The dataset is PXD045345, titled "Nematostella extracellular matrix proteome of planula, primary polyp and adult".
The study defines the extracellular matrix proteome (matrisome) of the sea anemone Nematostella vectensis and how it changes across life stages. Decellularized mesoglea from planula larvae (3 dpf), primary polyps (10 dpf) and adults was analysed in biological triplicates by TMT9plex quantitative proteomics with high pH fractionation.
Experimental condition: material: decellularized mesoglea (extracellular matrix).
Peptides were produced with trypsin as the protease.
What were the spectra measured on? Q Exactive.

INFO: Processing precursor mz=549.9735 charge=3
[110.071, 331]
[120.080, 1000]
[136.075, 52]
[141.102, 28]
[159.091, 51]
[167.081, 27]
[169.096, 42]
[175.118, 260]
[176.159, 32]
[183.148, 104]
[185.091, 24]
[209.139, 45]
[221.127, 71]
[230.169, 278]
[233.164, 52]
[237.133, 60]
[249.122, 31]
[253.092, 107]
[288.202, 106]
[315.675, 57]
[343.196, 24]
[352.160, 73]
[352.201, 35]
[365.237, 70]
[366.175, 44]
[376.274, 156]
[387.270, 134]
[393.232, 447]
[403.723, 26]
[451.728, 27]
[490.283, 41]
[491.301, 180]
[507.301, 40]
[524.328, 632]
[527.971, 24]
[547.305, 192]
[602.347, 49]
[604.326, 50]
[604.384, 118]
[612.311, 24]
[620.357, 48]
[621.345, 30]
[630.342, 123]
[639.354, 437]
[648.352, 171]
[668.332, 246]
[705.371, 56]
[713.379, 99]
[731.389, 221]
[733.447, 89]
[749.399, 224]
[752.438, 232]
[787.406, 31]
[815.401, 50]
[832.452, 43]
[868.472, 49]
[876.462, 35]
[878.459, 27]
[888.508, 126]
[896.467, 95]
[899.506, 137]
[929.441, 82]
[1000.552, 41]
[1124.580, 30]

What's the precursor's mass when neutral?
1646.899 Da, which is the difference m/z − 1.00728 multiplied by 3.

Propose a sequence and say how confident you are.
(tmt)-YPGTTFIDHVLR, very high, 99%

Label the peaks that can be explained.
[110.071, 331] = imm(H)
[120.080, 1000] = imm(F)
[136.075, 52] = imm(Y)
[141.102, 28] = n/a
[159.091, 51] = n/a
[167.081, 27] = n/a
[169.096, 42] = n/a
[175.118, 260] = y1
[176.159, 32] = n/a
[183.148, 104] = n/a
[185.091, 24] = n/a
[209.139, 45] = internal HV-CO
[221.127, 71] = internal TF-CO
[230.169, 278] = whole tag
[233.164, 52] = n/a
[237.133, 60] = internal HV
[249.122, 31] = internal TF
[253.092, 107] = internal DH
[288.202, 106] = y2
[315.675, 57] = n/a
[343.196, 24] = n/a
[352.160, 73] = internal DHV
[352.201, 35] = n/a
[365.237, 70] = a1
[366.175, 44] = internal IDH
[376.274, 156] = n/a
[387.270, 134] = y3
[393.232, 447] = b1
[403.723, 26] = n/a
[451.728, 27] = n/a
[490.283, 41] = b2
[491.301, 180] = n/a
[507.301, 40] = y4-NH3
[524.328, 632] = y4
[527.971, 24] = n/a
[547.305, 192] = b3
[602.347, 49] = n/a
[604.326, 50] = n/a
[604.384, 118] = n/a
[612.311, 24] = n/a
[620.357, 48] = a4
[621.345, 30] = y5-H2O
[630.342, 123] = b4-H2O
[639.354, 437] = y5
[648.352, 171] = b4
[668.332, 246] = n/a
[705.371, 56] = n/a
[713.379, 99] = n/a
[731.389, 221] = b5-H2O
[733.447, 89] = n/a
[749.399, 224] = b5
[752.438, 232] = y6
[787.406, 31] = n/a
[815.401, 50] = n/a
[832.452, 43] = n/a
[868.472, 49] = a6
[876.462, 35] = n/a
[878.459, 27] = b6-H2O
[888.508, 126] = n/a
[896.467, 95] = b6
[899.506, 137] = y7
[929.441, 82] = n/a
[1000.552, 41] = y8
[1124.580, 30] = b8

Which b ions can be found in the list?
b1, b2, b3, b4, b5, b6 and b8.

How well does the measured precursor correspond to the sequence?
Theoretical m/z 549.9734; mass error +0.2 ppm.